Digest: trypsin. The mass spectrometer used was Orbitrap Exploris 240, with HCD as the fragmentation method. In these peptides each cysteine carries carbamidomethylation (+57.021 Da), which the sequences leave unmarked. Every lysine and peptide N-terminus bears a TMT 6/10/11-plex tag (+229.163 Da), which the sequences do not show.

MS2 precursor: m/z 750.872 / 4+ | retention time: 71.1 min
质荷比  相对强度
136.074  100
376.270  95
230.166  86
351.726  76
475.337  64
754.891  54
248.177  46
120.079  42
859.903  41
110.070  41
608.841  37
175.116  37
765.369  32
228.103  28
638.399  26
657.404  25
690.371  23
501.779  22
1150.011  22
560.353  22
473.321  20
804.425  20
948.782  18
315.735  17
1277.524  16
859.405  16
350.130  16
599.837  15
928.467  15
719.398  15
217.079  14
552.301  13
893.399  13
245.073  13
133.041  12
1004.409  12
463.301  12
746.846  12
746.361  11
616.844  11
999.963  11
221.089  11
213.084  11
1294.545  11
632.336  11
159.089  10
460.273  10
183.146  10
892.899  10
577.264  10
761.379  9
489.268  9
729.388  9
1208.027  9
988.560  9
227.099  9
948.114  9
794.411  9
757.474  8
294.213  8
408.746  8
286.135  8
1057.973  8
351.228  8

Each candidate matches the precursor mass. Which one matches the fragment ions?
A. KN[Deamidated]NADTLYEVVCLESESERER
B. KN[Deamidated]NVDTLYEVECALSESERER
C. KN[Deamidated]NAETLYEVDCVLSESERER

Answer: A

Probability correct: 0.95
Peak assignments: {"imm C(cam)": 133.041, "imm Y": 136.074, "y(1)": 175.116, "cleaved tag": 230.166, "b(1)++": 294.213, "b(2)++": 351.726, "b(3)++": 408.746, "b(5)++": 501.779, "b(6)++": 552.301, "b(7)-H2O++": 599.837, "b(7)++": 608.841, "b(8)++": 690.371, "parent-H2O++++": 746.361, "y(12)++": 746.846, "b(9)++": 754.891, "b(10)++": 804.425, "y(14)++": 892.899, "y(14)++ isotope": 893.399, "y(16)++": 999.963, "y(8)-NH3": 1004.409, "y(19)++": 1150.011, "y(10)-NH3": 1277.524, "y(10)": 1294.545}